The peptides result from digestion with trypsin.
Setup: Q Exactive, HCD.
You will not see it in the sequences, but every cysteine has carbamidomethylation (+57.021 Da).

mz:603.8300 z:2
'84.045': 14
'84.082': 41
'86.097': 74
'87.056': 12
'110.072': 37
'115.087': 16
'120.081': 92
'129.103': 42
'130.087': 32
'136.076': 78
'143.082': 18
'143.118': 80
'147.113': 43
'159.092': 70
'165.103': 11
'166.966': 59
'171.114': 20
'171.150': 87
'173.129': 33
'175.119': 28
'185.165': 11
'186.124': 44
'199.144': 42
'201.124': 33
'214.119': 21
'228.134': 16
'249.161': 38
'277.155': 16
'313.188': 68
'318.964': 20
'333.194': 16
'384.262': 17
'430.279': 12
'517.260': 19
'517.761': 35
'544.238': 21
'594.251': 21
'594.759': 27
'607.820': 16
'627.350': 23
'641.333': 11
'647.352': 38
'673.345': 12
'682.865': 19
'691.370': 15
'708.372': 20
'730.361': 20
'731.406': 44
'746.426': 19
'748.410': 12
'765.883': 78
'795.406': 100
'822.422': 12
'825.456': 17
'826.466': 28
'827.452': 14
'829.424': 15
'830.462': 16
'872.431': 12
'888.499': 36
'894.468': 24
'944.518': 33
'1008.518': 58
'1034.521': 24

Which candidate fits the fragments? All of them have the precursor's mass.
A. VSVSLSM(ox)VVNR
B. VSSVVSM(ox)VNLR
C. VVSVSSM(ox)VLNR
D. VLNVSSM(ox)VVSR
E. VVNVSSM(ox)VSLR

E fits best. b and y ions matched: 1 for A, 1 for B, 4 for C, 1 for D and 7 for E.

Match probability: 0.99
Interpreted peaks: 86.097 = L/I immonium, 87.056 = N immonium, 171.150 = a2, 175.119 = y1, 199.144 = b2, 313.188 = b3, 708.372 = y6, 731.406 = y7-CH4SO, 795.406 = y7, 894.468 = y8, 944.518 = y9-CH4SO, 1008.518 = y9